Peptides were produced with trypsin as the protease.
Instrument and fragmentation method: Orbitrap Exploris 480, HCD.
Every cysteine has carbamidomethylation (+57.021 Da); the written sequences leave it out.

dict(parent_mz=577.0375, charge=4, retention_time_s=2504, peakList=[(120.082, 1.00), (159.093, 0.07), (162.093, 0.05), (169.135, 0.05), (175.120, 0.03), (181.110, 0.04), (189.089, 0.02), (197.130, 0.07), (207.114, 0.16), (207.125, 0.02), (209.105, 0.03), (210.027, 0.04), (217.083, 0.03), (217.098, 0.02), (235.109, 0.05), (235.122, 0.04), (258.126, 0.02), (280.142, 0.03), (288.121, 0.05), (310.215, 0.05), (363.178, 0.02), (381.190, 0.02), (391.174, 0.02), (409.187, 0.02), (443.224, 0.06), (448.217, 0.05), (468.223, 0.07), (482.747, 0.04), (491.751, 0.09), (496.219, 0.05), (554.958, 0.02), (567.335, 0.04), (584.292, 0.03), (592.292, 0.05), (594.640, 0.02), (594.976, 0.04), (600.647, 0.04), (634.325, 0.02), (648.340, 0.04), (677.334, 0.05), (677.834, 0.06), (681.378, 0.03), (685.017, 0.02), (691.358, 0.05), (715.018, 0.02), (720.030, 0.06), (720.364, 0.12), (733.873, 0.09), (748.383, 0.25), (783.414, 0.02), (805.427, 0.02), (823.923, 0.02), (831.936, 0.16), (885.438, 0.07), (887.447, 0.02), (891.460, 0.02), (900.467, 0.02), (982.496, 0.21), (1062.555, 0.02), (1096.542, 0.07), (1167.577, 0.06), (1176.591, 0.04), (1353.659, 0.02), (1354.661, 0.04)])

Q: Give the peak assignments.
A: immonium F 120.082, immonium W 159.093, int. PV-CO 169.135, y1 175.120, int. AH-CO 181.110, int. SE-CO 189.089, int. PV 197.130, a2 207.114, int. HP-CO 207.125, int. AH 209.105, int. SE 217.083, b2-H2O 217.098, b2 235.109, int. HP 235.122, int. WA 258.126, int. AAH 280.142, int. SEA 288.121, int. PVL 310.215, int. EAAH 409.187, y8++ 443.224, y9-H2O++ 482.747, y9++ 491.751, y15+++ 554.958, int. PVLWA 567.335, y11++ 584.292, y5 592.292, y16+++ 600.647, y12++ 677.334, y12++ M+1 677.834, int. PVLWAN 681.378, y6 691.358, y20+++ 720.030, y20+++ M+1 720.364, y13++ 733.873, y7 748.383, y14++ 783.414, y15++ 831.936, y8 885.438, y16-H2O++ 891.460, y16++ 900.467, y9 982.496, y10 1096.542, y11 1167.577, y12 1353.659

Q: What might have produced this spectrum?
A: FSEAAHPVLWANPHGVCVSAR
Certainty: 99%

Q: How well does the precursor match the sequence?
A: Compared with the calculated m/z (577.0378), the error amounts to -0.6 ppm.

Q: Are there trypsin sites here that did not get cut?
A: No missed cleavages.